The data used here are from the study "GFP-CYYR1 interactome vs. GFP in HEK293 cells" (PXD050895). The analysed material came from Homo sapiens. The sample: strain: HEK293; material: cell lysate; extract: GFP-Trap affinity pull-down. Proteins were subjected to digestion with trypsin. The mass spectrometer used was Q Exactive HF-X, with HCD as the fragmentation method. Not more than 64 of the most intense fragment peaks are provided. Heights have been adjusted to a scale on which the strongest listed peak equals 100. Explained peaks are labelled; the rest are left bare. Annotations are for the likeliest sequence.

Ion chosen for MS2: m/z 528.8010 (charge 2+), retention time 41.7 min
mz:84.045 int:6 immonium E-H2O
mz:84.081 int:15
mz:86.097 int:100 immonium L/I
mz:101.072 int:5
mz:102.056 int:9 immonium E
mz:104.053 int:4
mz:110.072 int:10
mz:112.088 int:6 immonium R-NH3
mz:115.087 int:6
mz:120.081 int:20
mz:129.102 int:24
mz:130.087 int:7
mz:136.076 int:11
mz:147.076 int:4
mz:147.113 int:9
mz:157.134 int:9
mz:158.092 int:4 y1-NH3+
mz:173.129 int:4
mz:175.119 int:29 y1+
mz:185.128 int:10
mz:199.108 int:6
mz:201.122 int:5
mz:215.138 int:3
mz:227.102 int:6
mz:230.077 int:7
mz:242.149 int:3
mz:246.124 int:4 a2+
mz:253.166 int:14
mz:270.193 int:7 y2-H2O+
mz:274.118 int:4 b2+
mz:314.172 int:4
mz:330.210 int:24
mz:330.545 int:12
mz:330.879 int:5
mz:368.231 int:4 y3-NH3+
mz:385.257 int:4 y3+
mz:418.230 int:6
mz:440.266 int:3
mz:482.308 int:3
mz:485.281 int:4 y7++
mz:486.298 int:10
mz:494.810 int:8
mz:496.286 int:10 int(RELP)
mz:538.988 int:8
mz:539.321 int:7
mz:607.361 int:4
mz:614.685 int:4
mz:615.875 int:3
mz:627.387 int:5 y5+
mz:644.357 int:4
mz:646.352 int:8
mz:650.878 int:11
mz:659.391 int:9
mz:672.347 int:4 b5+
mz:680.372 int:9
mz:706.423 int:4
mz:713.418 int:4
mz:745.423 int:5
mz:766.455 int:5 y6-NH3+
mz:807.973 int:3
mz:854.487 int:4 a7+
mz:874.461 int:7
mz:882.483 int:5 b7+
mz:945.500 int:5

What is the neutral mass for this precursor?
Evaluating 2 × (m/z − 1.00728) gives 1055.587 Da.

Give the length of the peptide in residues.
Residue count: 8.

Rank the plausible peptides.
SWRELPLR 0.99
Likely interfering peptide: IAEVDASVVR (2+), giving b2+ 185.128, b3+ 314.172, y6+ 646.352, y7+ 745.423, y8+ 874.461, y9+ 945.500